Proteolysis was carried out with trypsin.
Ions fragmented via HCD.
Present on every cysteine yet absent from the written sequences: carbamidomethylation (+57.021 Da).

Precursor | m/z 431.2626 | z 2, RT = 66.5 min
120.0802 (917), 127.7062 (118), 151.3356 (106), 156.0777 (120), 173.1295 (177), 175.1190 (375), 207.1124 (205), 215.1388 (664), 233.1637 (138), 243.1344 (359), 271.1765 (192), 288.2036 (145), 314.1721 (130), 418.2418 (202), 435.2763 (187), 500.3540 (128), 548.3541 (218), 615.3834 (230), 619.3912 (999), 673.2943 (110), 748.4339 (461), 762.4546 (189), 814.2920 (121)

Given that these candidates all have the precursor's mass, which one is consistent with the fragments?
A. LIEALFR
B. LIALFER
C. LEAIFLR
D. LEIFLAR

Select C (LEAIFLR). Matches among the b and y ions: 3 for A, 2 for B, 8 for C and 4 for D.

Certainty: almost certain
Annotation: 120.0802 immonium F, 175.1190 y1, 215.1388 a2, 243.1344 b2, 271.1765 y2-NH3, 288.2036 y2, 314.1721 b3, 418.2418 y3-NH3, 435.2763 y3, 548.3541 y4, 619.3912 y5, 748.4339 y6